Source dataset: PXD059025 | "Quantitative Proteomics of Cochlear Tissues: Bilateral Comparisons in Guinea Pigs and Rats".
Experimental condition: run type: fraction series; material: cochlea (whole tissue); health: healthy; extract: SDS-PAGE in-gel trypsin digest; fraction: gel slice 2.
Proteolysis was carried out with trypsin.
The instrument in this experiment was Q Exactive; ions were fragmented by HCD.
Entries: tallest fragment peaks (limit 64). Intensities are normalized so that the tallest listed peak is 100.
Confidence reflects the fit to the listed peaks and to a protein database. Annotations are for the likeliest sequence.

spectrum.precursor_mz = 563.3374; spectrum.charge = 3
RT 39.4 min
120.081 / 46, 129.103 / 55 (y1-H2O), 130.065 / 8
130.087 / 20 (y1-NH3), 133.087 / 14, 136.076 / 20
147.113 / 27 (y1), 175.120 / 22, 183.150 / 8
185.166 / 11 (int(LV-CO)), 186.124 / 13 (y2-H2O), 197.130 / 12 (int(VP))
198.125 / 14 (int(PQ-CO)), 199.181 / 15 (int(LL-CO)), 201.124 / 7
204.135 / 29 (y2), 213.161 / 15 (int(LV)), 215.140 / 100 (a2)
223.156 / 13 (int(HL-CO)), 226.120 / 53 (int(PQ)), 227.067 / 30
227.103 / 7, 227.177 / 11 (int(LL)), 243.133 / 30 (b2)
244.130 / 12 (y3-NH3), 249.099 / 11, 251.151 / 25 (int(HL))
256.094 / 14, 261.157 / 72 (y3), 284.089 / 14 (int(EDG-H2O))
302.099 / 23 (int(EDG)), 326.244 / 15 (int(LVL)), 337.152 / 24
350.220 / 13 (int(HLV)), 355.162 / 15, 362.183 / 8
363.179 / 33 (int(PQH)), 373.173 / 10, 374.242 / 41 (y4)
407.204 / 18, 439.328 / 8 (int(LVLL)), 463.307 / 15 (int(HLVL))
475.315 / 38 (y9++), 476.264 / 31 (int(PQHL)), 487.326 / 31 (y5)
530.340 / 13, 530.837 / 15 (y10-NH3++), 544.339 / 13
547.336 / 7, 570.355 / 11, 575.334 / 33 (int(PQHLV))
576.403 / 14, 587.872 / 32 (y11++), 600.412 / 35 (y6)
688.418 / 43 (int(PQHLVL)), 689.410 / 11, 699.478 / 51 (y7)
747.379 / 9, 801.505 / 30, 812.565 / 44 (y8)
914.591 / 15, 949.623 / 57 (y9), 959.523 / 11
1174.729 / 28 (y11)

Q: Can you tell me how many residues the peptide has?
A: Residues: 16.

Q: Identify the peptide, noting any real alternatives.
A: IEDGVPQHLVLLLGGK, probability 99%

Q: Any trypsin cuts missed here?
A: The peptide contains none.

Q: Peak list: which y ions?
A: y1, y2, y3, y4, y5, y6, y7, y8, y9 and y11.

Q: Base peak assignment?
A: The ion at m/z 215.140 is a2, corresponding to the first 2 residues (IE), charge 1+, minus CO.

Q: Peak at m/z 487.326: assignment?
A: You are looking at y5 at m/z 487.326, which corresponds to the last 5 residues (LLGGK), charge 1+.